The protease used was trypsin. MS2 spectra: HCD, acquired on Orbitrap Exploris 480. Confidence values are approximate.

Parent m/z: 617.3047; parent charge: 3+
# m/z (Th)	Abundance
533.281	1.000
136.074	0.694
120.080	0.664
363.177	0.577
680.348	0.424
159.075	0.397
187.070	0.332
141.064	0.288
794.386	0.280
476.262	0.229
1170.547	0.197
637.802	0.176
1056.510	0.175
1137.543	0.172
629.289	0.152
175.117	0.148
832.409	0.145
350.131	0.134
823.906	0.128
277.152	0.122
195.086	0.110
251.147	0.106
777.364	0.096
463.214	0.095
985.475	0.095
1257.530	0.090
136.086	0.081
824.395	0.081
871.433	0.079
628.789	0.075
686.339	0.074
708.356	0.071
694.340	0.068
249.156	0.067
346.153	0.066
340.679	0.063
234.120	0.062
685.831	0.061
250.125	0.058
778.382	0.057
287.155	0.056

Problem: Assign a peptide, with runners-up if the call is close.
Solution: GEYLIHGTNANFGIGMR, 99%

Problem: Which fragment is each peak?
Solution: y1 +R at 175.117, y3 +GM at 363.177, y4 +I at 476.262, y5 +G at 533.281, y6 +F at 680.348, y6²⁺ at 340.679, y7 +N at 794.386, y11 at 1137.543, y12²⁺ +H at 637.802, y13²⁺ +I at 694.340, y15²⁺ +YL at 832.409, b2 +GE at 187.070, b3 +Y at 350.131, b4 +L at 463.214, b8 at 871.433, b9 +N at 985.475, b10 +A at 1056.510, b11 +N at 1170.547, y3-NH3 at 346.153, y7-NH3 at 777.364, y12-H2O²⁺ at 628.789, y12-NH3²⁺ at 629.289, y13-NH3²⁺ at 685.831, y15-NH3²⁺ at 823.906, a2 at 159.075, internal HG at 195.086, internal YL-CO at 249.156, internal IH at 251.147, internal YL at 277.152, imm(F) at 120.080, imm(Y) at 136.074

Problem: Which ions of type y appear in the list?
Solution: y1, y3, y4, y5, y6, y7, y11, y12, y13 and y15.

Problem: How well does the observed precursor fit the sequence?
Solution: The theoretical value, m/z 617.3053, yields a relative error of -1.0 ppm.

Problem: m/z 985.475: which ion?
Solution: m/z 985.475 is identified as b9, representing the first 9 residues (GEYLIHGTN), charge 1+.